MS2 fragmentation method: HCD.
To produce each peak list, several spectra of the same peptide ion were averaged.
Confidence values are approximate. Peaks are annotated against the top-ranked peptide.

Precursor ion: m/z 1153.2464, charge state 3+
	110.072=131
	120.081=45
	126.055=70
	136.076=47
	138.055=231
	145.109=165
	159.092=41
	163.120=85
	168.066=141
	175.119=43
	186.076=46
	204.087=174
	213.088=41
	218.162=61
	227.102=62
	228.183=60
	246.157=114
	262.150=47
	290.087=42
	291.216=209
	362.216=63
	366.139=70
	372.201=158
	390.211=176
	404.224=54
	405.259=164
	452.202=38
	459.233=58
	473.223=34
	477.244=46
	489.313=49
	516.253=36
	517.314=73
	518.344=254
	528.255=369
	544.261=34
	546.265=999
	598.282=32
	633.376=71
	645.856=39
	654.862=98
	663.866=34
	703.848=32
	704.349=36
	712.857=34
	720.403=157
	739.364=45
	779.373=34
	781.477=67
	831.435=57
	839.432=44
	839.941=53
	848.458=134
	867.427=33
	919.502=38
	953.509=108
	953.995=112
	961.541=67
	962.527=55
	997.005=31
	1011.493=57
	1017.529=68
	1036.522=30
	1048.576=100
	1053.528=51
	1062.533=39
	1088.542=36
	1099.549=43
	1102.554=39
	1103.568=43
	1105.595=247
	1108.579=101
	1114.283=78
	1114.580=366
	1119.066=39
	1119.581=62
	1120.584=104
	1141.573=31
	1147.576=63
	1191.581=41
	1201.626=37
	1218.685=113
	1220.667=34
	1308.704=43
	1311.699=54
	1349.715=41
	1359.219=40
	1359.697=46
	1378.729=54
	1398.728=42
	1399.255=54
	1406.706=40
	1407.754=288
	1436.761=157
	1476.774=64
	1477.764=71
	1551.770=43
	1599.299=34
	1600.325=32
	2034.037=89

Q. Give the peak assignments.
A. b5-H3PO4 (546.27), y25++ (1407.75), y3 (518.34), y9 (1105.60), y1 (291.22), b3 (390.21), cleaved tag (145.11), y2 (405.26), b3-H2O (372.20), y12 (1436.76), y5 (720.40), y6 (848.46), b1 (246.16), y10 (1218.69), b17++ (954.00), parent-H3PO4+++ (1120.58), y8 (1048.58), y18 (2034.04), y4 (633.38), y18++ (1017.53), y7 (961.54), a3 (362.22), parent-NH3+++ (1147.58), a1 (218.16), b4-H2O (459.23), b18++ (1011.49), y6-NH3 (831.44), y25-NH3++ (1399.26), b4 (477.24), y13 (1551.77), y25-H2O++ (1398.73), y11 (1349.72), y24++ (1359.22), b12-H2O (1406.71), b12-NH3++ (704.35), b12-H3PO4++ (663.87), b12++ (712.86), b12-H2O++ (703.85), internal PGSQLD (598.28)

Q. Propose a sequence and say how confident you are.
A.
1. (itraq4)-TGSSS(ph)PPGGLSK(itraq4)PGSQLDSMLGSLQSDLNK(itraq4) (confidence 0.95)